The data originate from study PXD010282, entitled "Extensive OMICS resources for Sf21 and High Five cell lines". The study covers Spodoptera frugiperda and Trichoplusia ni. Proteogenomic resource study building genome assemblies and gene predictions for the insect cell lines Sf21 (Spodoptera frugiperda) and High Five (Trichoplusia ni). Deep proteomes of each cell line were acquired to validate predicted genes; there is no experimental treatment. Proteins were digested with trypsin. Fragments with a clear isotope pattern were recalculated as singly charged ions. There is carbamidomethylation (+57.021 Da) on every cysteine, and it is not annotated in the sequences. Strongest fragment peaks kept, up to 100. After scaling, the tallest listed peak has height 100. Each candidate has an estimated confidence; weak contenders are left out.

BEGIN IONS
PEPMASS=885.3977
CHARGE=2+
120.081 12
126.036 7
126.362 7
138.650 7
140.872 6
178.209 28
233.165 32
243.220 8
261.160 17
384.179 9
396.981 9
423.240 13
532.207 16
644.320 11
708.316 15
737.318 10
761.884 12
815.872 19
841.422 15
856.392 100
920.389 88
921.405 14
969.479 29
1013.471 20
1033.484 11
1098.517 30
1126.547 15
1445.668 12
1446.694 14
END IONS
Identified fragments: 708.316 = y5; 920.389 = y7 +PD; 1033.484 = y8 +L; 261.160 = b2 +LF; 737.318 = b6; 644.320 = y5-CH4SO; 856.392 = y7-CH4SO; 969.479 = y8-CH4SO; 1098.517 = y9-CH4SO; 233.165 = a2; 120.081 = imm(F)
Peptide call: LFTDMELPDAWEM(ox)R, high
Mods: oxidation on M13; Precursor error: +0.5 ppm; Explained intensity: 61%; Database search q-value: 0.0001; Neutral mass: 1768.781 Da